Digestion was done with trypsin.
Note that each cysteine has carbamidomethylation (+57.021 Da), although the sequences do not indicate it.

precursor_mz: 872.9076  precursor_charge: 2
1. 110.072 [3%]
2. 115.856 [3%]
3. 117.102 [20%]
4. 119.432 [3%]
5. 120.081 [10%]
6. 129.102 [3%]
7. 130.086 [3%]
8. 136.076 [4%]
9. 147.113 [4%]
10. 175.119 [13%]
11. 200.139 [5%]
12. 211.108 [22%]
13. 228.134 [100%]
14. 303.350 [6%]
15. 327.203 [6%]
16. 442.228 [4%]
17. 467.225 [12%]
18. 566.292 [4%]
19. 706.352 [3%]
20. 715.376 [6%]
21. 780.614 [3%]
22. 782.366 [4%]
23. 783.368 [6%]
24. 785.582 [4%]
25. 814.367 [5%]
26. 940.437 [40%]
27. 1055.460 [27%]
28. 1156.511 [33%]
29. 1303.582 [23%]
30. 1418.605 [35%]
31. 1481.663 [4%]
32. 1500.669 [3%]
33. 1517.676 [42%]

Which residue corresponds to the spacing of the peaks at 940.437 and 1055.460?
With a residue mass of 115.027, aspartate (D) matches the gap of 115.023.

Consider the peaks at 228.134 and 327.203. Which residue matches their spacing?
The difference is 99.069, which corresponds to valine (V), residue mass 99.068.

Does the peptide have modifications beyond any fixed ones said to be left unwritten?
Yes. Modification(s): deamidation on N4.

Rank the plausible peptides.
* VQVN(+0.98)FTDGTSEVYER [99%]

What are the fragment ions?
175.12 y1, 467.23 y3, 566.29 y4, 782.37 y6, 940.44 y8, 1055.46 y9, 1156.51 y10, 1303.58 y11, 1418.61 y12, 1517.68 y13, 228.13 b2, 327.20 b3, 442.23 b4, 814.37 y14-H2O^2+, 211.11 b2-NH3, 200.14 a2, 120.08 F immonium, 136.08 Y immonium

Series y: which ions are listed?
y1, y3, y4, y6, y8, y9, y10, y11, y12 and y13.